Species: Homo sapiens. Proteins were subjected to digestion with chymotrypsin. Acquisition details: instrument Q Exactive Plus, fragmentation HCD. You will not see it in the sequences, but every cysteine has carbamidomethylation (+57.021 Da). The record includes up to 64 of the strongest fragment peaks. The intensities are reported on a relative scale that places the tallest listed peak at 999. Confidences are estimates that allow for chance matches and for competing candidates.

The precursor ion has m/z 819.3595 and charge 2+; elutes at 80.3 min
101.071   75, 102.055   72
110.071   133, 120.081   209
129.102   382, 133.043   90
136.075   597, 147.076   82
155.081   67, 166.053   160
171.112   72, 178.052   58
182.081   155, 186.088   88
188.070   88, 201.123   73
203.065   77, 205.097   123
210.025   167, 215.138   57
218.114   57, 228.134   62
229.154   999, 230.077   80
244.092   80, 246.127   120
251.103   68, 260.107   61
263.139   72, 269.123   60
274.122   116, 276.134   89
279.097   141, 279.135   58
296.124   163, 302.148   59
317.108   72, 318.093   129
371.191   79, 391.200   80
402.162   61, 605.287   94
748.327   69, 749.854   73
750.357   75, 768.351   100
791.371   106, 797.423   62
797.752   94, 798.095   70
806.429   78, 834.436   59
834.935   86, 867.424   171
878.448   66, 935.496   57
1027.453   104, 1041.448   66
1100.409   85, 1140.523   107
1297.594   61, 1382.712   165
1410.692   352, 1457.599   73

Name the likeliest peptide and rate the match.
FKDVDYVCISDNY
Posterior probability: 99%
Other possibilities: none found

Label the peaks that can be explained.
{"120.081": "immonium F", "133.043": "immonium C(cam)", "136.075": "immonium Y", "182.081": "y1", "279.097": "y2-NH3", "296.124": "y2", "317.108": "internal-SDN", "391.200": "b3", "605.287": "b5", "750.357": "b6-H2O", "768.351": "b6", "867.424": "b7", "1027.453": "b8", "1140.523": "b9"}